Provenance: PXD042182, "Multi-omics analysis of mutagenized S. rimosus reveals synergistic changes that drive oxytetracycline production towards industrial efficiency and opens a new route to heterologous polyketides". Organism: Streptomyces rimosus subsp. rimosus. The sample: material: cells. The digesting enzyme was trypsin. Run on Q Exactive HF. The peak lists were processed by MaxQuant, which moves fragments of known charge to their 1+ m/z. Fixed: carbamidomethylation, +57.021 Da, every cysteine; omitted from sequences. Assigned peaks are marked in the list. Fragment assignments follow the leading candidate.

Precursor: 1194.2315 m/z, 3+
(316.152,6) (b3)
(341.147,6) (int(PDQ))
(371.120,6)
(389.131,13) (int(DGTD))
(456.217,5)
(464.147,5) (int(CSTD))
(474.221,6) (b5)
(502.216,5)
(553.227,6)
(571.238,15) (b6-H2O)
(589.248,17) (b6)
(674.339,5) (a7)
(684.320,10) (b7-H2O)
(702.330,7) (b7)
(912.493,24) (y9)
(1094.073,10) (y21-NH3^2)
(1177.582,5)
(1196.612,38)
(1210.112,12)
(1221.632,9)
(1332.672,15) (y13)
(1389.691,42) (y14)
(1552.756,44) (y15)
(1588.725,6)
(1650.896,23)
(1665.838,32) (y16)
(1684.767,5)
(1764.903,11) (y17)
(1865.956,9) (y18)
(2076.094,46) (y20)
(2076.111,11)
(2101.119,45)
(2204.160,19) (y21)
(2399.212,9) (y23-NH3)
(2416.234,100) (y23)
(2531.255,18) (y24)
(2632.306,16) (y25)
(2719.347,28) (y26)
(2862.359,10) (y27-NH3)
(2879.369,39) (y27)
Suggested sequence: SLDGTDICSTDPDQPLTVLYGHPADAGEVLNGPR, almost certain
Formula: C152H238N42O56S; Intensity explained: 76%; Cleavages seen: 17 of 33; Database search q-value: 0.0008; Protein match: Putative 3-methyladenine DNA glycosylase (SRIMR7_32160, A0ABY3ZAB0); Location: 146-179; Precursor neutral mass: 3579.673 Da; Order not fixed by the main ion series: S1-D3, G4-T5, P12-D13, P15-L16, H22-D25, A26-R34